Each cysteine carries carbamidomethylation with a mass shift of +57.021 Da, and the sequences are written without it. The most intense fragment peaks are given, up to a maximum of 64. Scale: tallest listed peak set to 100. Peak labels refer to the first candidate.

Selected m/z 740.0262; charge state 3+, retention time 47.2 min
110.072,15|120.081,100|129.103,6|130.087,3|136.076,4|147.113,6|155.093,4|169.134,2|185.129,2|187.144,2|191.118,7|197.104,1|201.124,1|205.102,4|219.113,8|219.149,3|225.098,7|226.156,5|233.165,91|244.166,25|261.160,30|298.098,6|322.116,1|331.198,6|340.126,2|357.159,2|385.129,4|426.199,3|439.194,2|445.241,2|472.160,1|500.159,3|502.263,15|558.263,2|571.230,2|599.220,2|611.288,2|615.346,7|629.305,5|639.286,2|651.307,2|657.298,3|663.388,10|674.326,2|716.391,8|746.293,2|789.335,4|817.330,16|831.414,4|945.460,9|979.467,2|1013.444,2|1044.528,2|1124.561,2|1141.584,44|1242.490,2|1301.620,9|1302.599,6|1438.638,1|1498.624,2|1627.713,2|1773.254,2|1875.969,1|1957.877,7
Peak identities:
147.11  y1+
244.17  y2+
331.20  y3+
445.24  y4+
502.26  y5+
615.35  y6+
716.39  y7+
831.41  y8+
945.46  y9+
1044.53  y10+
1141.58  y11+
1301.62  y12+
651.31  y12++
1957.88  y18+
979.47  y18++
261.16  b2+
129.10  y1-H2O+
130.09  y1-NH3+
226.16  y2-H2O+
1124.56  y11-NH3+
233.17  a2+
185.13  internal-IA
191.12  internal-AF-CO
197.10  internal-SH-CO
219.11  internal-AF
225.10  internal-SH
298.10  internal-HC
322.12  internal-DSH-H2O
340.13  internal-DSH
357.16  internal-CPV
385.13  internal-SHC
426.20  internal-PVND
439.19  internal-VDSH
500.16  internal-DSHC
110.07  H immonium
120.08  F immonium
Ranked matches:
1. FIAFVDSHCPVNDTIGNSPK | almost certain
Chemical formula: C98H148N26O31S
Calculated mass: 2217.0525 Da
Error: +1.9 ppm
Intensity explained: 83%
Bond coverage: 13 of 19
Protein match: OsmC family protein (TPE_1236, S6A3N6)
Order not fixed by the main ion series: F1-I2, A3-H8

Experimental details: Sample conditions: organism: Treponema pedis; material: cell pellet. Digestion of the proteins employed trypsin. Data were collected on Q Exactive.